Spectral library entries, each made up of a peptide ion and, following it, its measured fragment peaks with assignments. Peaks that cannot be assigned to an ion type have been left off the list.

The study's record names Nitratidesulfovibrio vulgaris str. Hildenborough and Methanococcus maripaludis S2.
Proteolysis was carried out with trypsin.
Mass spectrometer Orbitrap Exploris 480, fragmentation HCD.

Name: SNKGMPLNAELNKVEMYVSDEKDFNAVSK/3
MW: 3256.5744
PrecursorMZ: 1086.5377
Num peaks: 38
120.081 7 F immonium
129.102 58 y1-H2O
136.077 10 Y immonium
147.114 12 y1
234.146 13 y2
330.177 7 b3
369.190 7 b4-H2O
386.243 11 y4-H2O
387.200 15 b4
518.239 64 b5
665.366 10 y6
728.386 9 b7
748.896 10 b14 2+
780.393 9 y7
813.427 14 b15 2+
878.940 8 b16 2+
960.481 9 b17 2+
1010.024 10 b18 2+
1010.522 17 b18 2+ isotope
1019.540 22 y9-H2O
1037.539 19 y9
1042.527 15 b10
1053.539 7 b19 2+
1080.546 28 parent-H2O 3+
1152.572 8 y10
1208.599 7 y21 2+
1239.607 26 y11
1251.617 8 b12-H2O
1265.620 8 y22 2+
1322.172 9 y23 2+
1338.653 12 y12
1361.685 12 y24-H2O 2+
1370.695 100 y24 2+
1436.223 11 y25 2+
1456.236 7 y26-NH3 2+
1464.732 25 y26 2+
1501.752 11 y13
1512.745 11 b27 2+
Est. probability: 0.99

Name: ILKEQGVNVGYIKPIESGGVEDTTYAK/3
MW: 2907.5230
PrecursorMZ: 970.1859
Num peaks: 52
129.102 100 y1-H2O
130.087 4 y1-NH3
136.076 12 Y immonium
147.113 7 y1
199.181 16 a2
218.151 8 y2
227.176 7 b2
271.142 3 int. GVN
340.188 4 int. PIE
355.271 5 b3
381.214 6 y3
386.203 4 int. KEQ
434.206 3 int. NVGY
466.304 3 b4-H2O
482.264 5 y4
484.314 16 b4
583.310 10 y5
612.371 9 b5
669.393 4 b6
698.332 5 y6
721.925 3 b13 2+
733.855 18 y14 2+
734.358 23 y14 2+ isotope
768.464 8 b7
770.444 4 b14 2+
797.904 15 y15 2+
798.404 18 y15 2+ isotope
882.499 4 b8
964.510 16 parent-NH3 3+
981.579 7 b9
983.461 5 y9
1038.593 4 b10
1040.490 9 y10
1127.524 16 y11
1149.094 11 y22 2+
1201.664 11 b11
1204.608 5 y23-NH3 2+
1205.109 14 y23-NH3 2+ isotope
1213.119 4 y23 2+
1256.158 3 b24-NH3 2+
1269.126 9 y24-NH3 2+
1277.643 8 y24 2+
1297.723 3 b12-NH3
1314.740 14 b12
1369.655 3 y13
1370.652 4 y13 isotope
1442.843 5 b13
1443.845 7 b13 isotope
1466.706 42 y14
1467.707 48 y14 isotope
1594.798 4 y15
1595.802 5 y15 isotope
Est. probability: 0.99